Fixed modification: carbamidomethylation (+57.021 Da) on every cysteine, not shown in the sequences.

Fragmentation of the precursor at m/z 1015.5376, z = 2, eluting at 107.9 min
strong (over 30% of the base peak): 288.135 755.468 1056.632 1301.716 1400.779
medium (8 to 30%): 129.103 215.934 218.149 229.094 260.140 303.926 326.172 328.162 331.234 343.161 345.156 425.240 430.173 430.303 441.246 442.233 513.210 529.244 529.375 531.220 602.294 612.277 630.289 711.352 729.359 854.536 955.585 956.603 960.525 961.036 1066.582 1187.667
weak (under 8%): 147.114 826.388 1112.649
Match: TWGADVVNMTTVPEVVLAK, very high
Modifications: none | Molecular formula: C91H148N22O28S | Monoisotopic mass: 2029.0554 Da | Cleavages seen: 15 of 18 | Protein: S-methyl-5'-thioadenosine phosphorylase (Mtap, Q9CQ65) | Residues: 188-206 | Measured neutral mass: 2029.061 Da | Order not fixed by the main ion series: T1-W2, A4-D5, P13-E14
Fragment ions: 129.103 [y1-H2O], 147.114 [y1], 218.149 [y2], 260.140 [a2], 288.135 [b2], 326.172 [internal-VPE], 331.234 [y3], 343.161 [internal-GADV], 345.156 [b3], 425.240 [internal-VPEV], 430.173 [internal-WGAD], 430.303 [y4], 513.210 [b5-H2O], 529.375 [y5], 531.220 [b5], 602.294 [a6], 612.277 [b6-H2O], 630.289 [b6], 711.352 [b7-H2O], 729.359 [b7], 755.468 [y7], 854.536 [y8], 955.585 [y9], 1056.632 [y10], 1187.667 [y11], 1301.716 [y12], 1400.779 [y13]

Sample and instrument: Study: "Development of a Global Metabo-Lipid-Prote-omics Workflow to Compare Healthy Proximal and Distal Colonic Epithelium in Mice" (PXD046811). The sample is from Mus musculus. Sample conditions: genotype: wild type; health: healthy. Proteins were proteolysed with trypsin. Acquisition: HCD on Q Exactive HF-X.